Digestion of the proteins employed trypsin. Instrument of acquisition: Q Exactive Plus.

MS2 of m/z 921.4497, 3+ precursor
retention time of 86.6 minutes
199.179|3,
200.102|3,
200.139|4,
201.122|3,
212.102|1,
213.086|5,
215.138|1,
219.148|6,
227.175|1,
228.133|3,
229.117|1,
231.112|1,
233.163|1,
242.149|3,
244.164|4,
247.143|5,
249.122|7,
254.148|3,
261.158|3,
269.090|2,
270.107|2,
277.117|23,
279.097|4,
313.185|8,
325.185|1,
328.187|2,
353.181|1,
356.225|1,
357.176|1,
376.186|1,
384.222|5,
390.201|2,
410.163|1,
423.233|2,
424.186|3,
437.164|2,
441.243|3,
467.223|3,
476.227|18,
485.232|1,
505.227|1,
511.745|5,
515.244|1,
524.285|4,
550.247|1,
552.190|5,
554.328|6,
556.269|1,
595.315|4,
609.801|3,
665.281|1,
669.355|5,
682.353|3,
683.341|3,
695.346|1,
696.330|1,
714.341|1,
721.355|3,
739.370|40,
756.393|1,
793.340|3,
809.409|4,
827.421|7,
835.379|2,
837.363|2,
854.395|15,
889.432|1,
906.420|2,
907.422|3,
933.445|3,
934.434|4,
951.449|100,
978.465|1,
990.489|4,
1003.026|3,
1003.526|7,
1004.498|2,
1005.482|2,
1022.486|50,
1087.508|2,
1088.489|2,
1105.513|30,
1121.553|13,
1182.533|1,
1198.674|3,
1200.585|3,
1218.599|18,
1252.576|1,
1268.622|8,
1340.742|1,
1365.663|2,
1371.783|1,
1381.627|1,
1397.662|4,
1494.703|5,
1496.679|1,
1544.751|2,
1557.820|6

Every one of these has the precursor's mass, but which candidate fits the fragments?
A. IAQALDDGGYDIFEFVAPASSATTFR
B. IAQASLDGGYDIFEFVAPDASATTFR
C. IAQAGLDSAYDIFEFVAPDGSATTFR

Answer: C (IAQAGLDSAYDIFEFVAPDGSATTFR).

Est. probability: 0.99
Identified fragments: 951.45 = y_9, 1022.49 = y_10, 739.37 = y_7, 1105.51 = b_11, 277.12 = int. FE, 1218.60 = b_12, 476.23 = y_9^2, 854.40 = y_8, 1121.55 = y_11, 313.19 = b_3, 1268.62 = y_12, 827.42 = b_9, 249.12 = int. TF, 554.33 = b_6, 219.15 = int. FV-CO, 511.75 = y_10^2, 669.36 = b_7, 213.09 = int. PD, 1494.70 = b_14, 384.22 = b_4, 247.14 = int. FV, 595.32 = y_5, 1397.66 = y_13, 809.41 = b_9-H2O, 524.29 = y_4, 279.10 = int. YD, 934.43 = y_9-NH3, 990.49 = b_10, 424.19 = int. FEF, 1200.59 = b_12-H2O, 441.24 = b_5, 242.15 = int. AGL, 721.36 = y_7-H2O, 261.16 = int. IF, 933.45 = y_9-H2O, 682.35 = y_6, 201.12 = int. LD-CO, 467.22 = y_9-H2O^2, 200.10 = int. AQ, 1365.66 = b_13, 1088.49 = b_11-NH3, 437.16 = int. DSAY, 423.23 = y_3, 270.11 = int. PDG, 1087.51 = b_11-H2O, 390.20 = int. IFE, 837.36 = y_8-NH3, 231.11 = int. TF-H2O, 357.18 = int. AGLD, 229.12 = int. LD, 505.23 = int. DIFE, 756.39 = b_8, 356.23 = a_4, 376.19 = int. DIF, 233.16 = int. IF-CO